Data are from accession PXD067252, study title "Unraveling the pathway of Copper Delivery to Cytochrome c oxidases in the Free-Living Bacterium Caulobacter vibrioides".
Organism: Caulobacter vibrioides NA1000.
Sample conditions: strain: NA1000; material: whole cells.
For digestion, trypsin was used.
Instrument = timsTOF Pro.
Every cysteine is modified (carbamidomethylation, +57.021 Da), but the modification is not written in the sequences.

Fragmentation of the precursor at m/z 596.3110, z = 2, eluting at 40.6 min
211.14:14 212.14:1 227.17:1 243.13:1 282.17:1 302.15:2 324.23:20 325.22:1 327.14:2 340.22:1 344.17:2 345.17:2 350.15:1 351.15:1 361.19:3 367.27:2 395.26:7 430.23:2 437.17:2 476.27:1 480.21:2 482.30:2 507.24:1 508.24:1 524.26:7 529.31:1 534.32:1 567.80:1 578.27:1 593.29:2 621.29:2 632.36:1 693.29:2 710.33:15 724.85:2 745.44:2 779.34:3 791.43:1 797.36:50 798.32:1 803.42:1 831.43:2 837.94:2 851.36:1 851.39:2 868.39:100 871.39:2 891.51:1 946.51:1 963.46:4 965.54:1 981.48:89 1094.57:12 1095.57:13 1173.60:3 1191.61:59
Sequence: PLIASDAYWR
Estimated probability: 99%
Precursor mass error: -0.8 ppm; Explained intensity: 89%; Cleavages seen: 7 of 9; Taxon: Caulobacter vibrioides; Stretches of unproven order: D6-A7, W9-R10
What each peak is: 868.39 y7, 981.48 y8, 1191.61 parent, 797.36 y6, 324.23 b3, 710.33 y5, 211.14 b2, 1095.57 y9 M+1, 1094.57 y9, 524.26 y3, 395.26 b4, 963.46 y8-H2O, 779.34 y6-H2O, 361.19 y2, 367.27 a4, 831.43 b8, 344.17 y2-NH3, 437.17 internal SDAY, 693.29 y5-NH3, 482.30 b5, 803.42 a8, 578.27 y4-NH3, 851.36 y7-NH3